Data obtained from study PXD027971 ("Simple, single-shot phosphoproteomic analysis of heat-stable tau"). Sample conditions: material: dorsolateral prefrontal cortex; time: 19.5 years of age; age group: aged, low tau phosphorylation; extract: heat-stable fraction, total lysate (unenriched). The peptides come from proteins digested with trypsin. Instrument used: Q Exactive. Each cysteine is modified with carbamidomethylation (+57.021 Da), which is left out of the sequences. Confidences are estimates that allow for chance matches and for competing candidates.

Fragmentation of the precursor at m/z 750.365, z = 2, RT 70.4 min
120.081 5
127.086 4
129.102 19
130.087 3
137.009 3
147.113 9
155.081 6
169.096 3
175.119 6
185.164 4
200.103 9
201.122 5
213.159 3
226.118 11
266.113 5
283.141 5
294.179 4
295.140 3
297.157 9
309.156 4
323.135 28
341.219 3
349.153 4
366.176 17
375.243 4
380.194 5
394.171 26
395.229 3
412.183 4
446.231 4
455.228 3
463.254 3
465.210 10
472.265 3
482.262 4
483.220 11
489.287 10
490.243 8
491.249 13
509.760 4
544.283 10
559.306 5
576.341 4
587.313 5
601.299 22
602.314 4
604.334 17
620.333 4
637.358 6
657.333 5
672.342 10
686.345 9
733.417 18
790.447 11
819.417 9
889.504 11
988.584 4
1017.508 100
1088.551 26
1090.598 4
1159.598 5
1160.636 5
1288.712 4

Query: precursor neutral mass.
Neutral mass: 1498.715 Da; formula: (m/z − 1.00728) × 2.

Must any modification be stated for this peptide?
None.

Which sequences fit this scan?
EGPGAAPTFAGPGSGAR
Match confidence: firm, 99%
Could also be: none close

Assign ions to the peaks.
1017.51 (y11); 323.14 (b4-H2O); 394.17 (b5-H2O); 1088.55 (y12); 601.30 (y7); 226.12 (internal PGA); 483.22 (b6); 672.34 (y8); 544.28 (y6); 465.21 (b6-H2O); 819.42 (y9); 297.16 (internal PGAA); 200.10 (internal GAA); 175.12 (y1); 155.08 (internal GP); 120.08 (imm. F); 266.11 (b3-H2O); 283.14 (internal GPGA); 657.33 (y15 2+); 1159.60 (y13); 127.09 (internal GP-CO); 412.18 (b5); 455.23 (a6); 169.10 (internal AP)

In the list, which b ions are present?
b5 and b6.